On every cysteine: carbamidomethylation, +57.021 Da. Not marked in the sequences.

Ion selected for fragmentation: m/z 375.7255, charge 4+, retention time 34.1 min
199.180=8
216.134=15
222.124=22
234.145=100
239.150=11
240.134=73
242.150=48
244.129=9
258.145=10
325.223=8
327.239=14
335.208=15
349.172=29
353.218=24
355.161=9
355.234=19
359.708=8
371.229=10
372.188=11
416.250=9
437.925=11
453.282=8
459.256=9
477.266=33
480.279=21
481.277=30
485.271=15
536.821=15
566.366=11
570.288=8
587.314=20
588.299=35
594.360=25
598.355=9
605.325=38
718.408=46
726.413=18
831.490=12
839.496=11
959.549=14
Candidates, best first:
  GIEKLGALLQKDSK - firm, 99%
Monoisotopic mass: 1498.8719 Da; Mass error: +0.7 ppm; Bonds covered: 9 of 13; Protein: ATP synthase subunit 5, mitochondrial (CTHT_0005850, G0RY90); Location: 69-82
Ion assignments:
ion	m/z
y2-H2O	216.13
y2	234.15
int. EK-H2O	240.13
int. LQ	242.15
int. KD	244.13
int. EK	258.15
y3	349.17
int. IEK-H2O	353.22
int. LLQ	355.23
y6(2+)	359.71
int. IEK	371.23
int. QKD	372.19
y7(2+)	416.25
y4-H2O	459.26
y4	477.27
y9(2+)	480.28
int. LQKD	485.27
y10(2+)	536.82
y5-H2O	587.31
y5-NH3	588.30
b6	598.36
y5	605.33
y6	718.41
y7	831.49
y9	959.55

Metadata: The analysed material came from Thermochaetoides thermophila. The sample: material: purified mitochondrial complex I. Digestion was done with trypsin. Tandem mass spectra were obtained on Orbitrap Fusion Lumos by means of HCD fragmentation.